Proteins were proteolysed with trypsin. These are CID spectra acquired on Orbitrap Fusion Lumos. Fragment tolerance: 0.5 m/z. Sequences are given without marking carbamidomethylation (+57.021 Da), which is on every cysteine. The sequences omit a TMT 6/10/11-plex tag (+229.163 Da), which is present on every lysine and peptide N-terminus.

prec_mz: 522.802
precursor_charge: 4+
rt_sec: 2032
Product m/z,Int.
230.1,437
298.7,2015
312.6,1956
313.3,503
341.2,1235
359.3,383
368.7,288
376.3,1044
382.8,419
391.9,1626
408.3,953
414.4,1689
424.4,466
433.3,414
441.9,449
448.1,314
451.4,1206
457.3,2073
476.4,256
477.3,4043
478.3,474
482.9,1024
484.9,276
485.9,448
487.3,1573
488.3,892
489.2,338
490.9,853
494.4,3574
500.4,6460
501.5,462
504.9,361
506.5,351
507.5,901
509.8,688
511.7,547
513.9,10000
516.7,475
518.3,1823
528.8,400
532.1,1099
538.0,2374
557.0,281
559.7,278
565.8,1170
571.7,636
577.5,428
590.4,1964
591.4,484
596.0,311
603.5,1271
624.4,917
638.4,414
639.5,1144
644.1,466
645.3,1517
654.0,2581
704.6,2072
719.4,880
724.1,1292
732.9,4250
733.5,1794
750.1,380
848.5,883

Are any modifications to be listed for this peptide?
No.

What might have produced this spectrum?
EAGHGTTKEEITK
ID confidence: 99%

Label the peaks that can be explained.
500.4: b10+++, 732.9: y9++, 477.3: y2, 654.0: y7++, 704.6: y8++, 590.4: y3, 312.6: b4++, 518.3: parent-H2O++++, 391.9: b6++, 487.3: b3, 603.5: y6++, 341.2: b5++, 376.3: y1, 624.4: b4, 848.5: y5, 719.4: y4, 591.4: y3 isotope, 478.3: y2 isotope, 750.1: b10++

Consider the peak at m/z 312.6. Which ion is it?
m/z 312.6 is labelled b4++, which refers to the first 4 residues (EAGH), charge 2+.